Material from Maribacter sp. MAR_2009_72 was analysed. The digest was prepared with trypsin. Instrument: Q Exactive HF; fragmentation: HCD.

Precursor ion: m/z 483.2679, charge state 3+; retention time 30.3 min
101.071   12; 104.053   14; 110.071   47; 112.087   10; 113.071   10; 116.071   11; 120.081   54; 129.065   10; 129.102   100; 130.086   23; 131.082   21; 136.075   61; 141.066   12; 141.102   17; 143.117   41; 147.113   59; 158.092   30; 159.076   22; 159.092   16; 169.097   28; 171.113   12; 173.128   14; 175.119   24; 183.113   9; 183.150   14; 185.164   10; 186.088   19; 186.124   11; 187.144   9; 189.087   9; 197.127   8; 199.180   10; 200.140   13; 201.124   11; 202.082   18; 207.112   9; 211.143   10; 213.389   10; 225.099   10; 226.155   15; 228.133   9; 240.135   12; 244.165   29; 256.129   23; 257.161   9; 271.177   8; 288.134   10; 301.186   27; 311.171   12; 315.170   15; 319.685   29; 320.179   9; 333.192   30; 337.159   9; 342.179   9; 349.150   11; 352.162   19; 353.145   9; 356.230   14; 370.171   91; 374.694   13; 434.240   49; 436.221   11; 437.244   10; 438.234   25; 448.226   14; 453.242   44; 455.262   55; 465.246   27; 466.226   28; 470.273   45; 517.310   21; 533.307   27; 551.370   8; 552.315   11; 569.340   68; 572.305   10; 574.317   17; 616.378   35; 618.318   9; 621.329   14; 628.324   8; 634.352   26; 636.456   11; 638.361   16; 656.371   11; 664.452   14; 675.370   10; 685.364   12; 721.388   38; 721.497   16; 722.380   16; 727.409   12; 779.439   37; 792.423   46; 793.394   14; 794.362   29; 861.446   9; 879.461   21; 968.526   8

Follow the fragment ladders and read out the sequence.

A precursor at m/z 483.2679 with charge 3+ means a neutral mass of 1446.782 Da.

y series from the C-terminal end, starting value H2O + H+ (19.018):
y1 147.113: +128.095 = K
y2 333.192: +186.079 = W
y3 434.240: +101.048 = T
y4 533.307: +99.067 = V
y5 634.352: +101.045 = T
y6 721.388: +87.036 = S
y7 792.423: +71.035 = A
y8 879.461: +87.038 = S
Spacing between the final y ion and MH+: 568.33 = a stretch that the mass alone does not identify

b ions: N-terminus first, starting mass one proton (1.007):
b2 257.161: +256.154 = a gap, perhaps K + Q
b3 356.230: +99.069 = V
b4 470.273: +114.043 = N
b5 569.340: +99.067 = V
b6 656.371: +87.031 = S
b7 727.409: +71.038 = A

These steps get as far as <256.154>VNVSASTVTWK, leaving the gaps open.

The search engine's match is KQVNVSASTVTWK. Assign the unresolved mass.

- KQ: calculated 256.154, observed 256.154
Whole peptide: calculated 1446.783 Da, measured 1446.782.

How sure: 99%
Fragment matches: 129.102 y1-H2O, 569.340 b5, 147.113 y1, 120.081 b2-H2O(2+), 434.240 y3, 792.423 y7, 470.273 b4, 453.242 b4-NH3, 721.388 y6, 333.192 y2, 319.685 b6-H2O(2+), 533.307 y4, 634.352 y5, 130.086 y1-NH3, 879.461 y8, 159.092 imm(W), 638.361 b6-H2O, 356.230 b3, 727.409 b7, 101.071 imm(Q), 240.135 b2-NH3, 656.371 b6, 552.315 b5-NH3, 257.161 b2, 861.446 y8-H2O, 342.179 int. QVN, 320.179 b6-NH3(2+)